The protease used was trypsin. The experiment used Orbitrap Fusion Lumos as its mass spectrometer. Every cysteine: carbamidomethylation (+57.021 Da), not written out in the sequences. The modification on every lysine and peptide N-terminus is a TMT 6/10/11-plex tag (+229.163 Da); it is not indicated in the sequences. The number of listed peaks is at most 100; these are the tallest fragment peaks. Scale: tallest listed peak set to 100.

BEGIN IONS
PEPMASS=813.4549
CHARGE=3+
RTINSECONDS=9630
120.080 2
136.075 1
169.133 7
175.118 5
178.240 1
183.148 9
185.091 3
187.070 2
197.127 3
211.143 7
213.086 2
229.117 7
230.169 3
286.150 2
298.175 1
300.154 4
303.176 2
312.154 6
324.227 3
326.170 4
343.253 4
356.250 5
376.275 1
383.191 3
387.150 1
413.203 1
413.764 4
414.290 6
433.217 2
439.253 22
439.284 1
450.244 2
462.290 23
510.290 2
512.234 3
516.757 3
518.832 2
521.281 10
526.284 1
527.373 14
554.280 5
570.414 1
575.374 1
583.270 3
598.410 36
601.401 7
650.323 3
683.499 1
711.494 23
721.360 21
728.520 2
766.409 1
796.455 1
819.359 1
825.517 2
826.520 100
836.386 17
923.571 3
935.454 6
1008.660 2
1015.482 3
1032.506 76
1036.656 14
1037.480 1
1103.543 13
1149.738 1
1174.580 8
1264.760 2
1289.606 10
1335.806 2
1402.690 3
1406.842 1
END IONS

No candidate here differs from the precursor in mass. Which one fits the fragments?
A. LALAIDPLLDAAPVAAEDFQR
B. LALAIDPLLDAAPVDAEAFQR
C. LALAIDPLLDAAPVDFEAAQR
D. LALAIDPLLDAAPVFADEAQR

The answer is B, LALAIDPLLDAAPVDAEAFQR. Matches among the b and y ions: 23 for A, 26 for B, 23 for C and 22 for D.

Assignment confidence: high, 99%
Identified fragments: 175.118 (y(1)+) | 303.176 (y(2)+) | 450.244 (y(3)+) | 521.281 (y(4)+) | 650.323 (y(5)+) | 721.360 (y(6)+) | 836.386 (y(7)+) | 935.454 (y(8)+) | 1032.506 (y(9)+) | 516.757 (y(9)++) | 1103.543 (y(10)+) | 1174.580 (y(11)+) | 1289.606 (y(12)+) | 1402.690 (y(13)+) | 343.253 (b(1)+) | 414.290 (b(2)+) | 527.373 (b(3)+) | 598.410 (b(4)+) | 711.494 (b(5)+) | 826.520 (b(6)+) | 923.571 (b(7)+) | 1036.656 (b(8)+) | 1149.738 (b(9)+) | 1264.760 (b(10)+) | 1335.806 (b(11)+) | 1406.842 (b(12)+) | 286.150 (y(2)-NH3+) | 433.217 (y(3)-NH3+) | 819.359 (y(7)-NH3+) | 1015.482 (y(9)-NH3+) | 570.414 (a(4)+) | 683.499 (a(5)+) | 1008.660 (a(8)+) | 169.133 (int. PV-CO) | 183.148 (int. PL-CO) | 185.091 (int. DP-CO) | 187.070 (int. DA) | 197.127 (int. PV) | 211.143 (int. PL) | 213.086 (int. DP) | 229.117 (int. ID) | 300.154 (int. AID) | 312.154 (int. PVD) | 324.227 (int. PLL) | 326.170 (int. IDP) | 383.191 (int. APVD) | 387.150 (int. DAEA) | 439.253 (int. IDPL) | 510.290 (int. PLLDA) | 512.234 (int. PVDAE) | 583.270 (int. PVDAEA) | 120.080 (immonium F) | 230.169 (whole tag)